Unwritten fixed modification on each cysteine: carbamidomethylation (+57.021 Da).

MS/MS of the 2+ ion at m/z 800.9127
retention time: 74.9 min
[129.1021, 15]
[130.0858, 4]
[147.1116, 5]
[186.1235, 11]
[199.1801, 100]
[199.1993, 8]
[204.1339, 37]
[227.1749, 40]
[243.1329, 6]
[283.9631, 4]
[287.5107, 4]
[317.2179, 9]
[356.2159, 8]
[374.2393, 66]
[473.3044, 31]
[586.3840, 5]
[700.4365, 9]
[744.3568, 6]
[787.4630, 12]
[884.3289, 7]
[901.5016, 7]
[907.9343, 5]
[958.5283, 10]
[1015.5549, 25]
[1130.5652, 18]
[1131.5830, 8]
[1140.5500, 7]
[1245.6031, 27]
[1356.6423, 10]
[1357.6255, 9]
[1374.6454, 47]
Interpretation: IIEDDGGNSNIVGLGK
ID confidence: 99%
Could also be: none found
Calculated monoisotopic mass: 1599.8104 Da
Backbone bonds with an ion: 15 of 15
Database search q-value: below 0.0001
Protein: Transcription elongation factor GreA (greA, A0ABM5LZL2)
Protein positions: 77-92
Organism: Bacillus atrophaeus
Neutral mass: 1599.811 Da
Order taken from the database: none
Fragment annotation: a2 199.1801 | y4 374.2393 | y14 1374.6454 | b2 227.1749 | y2 204.1339 | y5 473.3044 | y13 1245.6031 | y11 1015.5549 | y12 1130.5652 | y1-H2O 129.1021 | y8 787.4630 | y2-H2O 186.1235 | y14-H2O 1356.6423 | y10 958.5283 | y7 700.4365 | y14-NH3 1357.6255 | y3 317.2179 | b3 356.2159 | y9 901.5016 | int. IE 243.1329 | y15^2+ 744.3568 | y6 586.3840 | y1 147.1116 | y1-NH3 130.0858

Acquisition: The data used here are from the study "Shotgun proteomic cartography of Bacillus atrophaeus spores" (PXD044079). Species of origin: Bacillus atrophaeus ATCC 9372. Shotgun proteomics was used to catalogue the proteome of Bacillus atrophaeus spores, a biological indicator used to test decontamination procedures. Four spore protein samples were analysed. Conditions of this sample: strain: ATCC 9372; material: spores; extract: SDS-PAGE single band, trypsin digest. The digest was prepared with trypsin. Analysis was carried out on Q Exactive HF.